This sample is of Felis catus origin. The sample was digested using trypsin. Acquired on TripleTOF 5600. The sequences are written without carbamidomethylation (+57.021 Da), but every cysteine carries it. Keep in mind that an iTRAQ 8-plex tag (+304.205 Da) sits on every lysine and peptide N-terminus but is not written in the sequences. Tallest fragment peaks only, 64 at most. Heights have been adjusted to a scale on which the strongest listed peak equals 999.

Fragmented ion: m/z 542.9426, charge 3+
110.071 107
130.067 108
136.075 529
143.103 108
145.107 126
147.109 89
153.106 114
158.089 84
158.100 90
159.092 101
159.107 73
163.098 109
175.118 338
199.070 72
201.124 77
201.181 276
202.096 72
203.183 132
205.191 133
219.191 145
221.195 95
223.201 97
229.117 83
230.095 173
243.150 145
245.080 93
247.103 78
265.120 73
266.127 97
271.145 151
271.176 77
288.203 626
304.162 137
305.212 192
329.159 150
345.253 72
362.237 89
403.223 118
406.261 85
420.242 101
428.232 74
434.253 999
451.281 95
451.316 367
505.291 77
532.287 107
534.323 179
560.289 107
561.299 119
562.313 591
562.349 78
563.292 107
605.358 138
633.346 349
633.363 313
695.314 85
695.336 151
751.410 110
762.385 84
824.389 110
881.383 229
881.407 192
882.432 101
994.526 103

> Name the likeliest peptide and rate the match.
EQAIGEYEDLR
Confidence: 0.99

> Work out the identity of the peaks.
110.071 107 none
130.067 108 none
136.075 529 Y immonium
143.103 108 none
145.107 126 none
147.109 89 none
153.106 114 none
158.089 84 none
158.100 90 none
159.092 101 none
159.107 73 none
163.098 109 none
175.118 338 y1
199.070 72 none
201.124 77 int DL-CO
201.181 276 none
202.096 72 none
203.183 132 none
205.191 133 none
219.191 145 none
221.195 95 none
223.201 97 none
229.117 83 int DL
230.095 173 none
243.150 145 none
245.080 93 none
247.103 78 none
265.120 73 none
266.127 97 none
271.145 151 none
271.176 77 y2-NH3
288.203 626 y2
304.162 137 none
305.212 192 cleaved tag
329.159 150 none
345.253 72 none
362.237 89 none
403.223 118 y3
406.261 85 a1
420.242 101 none
428.232 74 none
434.253 999 b1
451.281 95 none
451.316 367 none
505.291 77 none
532.287 107 none
534.323 179 a2
560.289 107 none
561.299 119 none
562.313 591 b2
562.349 78 none
563.292 107 none
605.358 138 a3
633.346 349 b3
633.363 313 none
695.314 85 none
695.336 151 y5
751.410 110 none
762.385 84 none
824.389 110 y6
881.383 229 none
881.407 192 y7
882.432 101 none
994.526 103 none

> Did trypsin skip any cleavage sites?
Missed cleavages: none.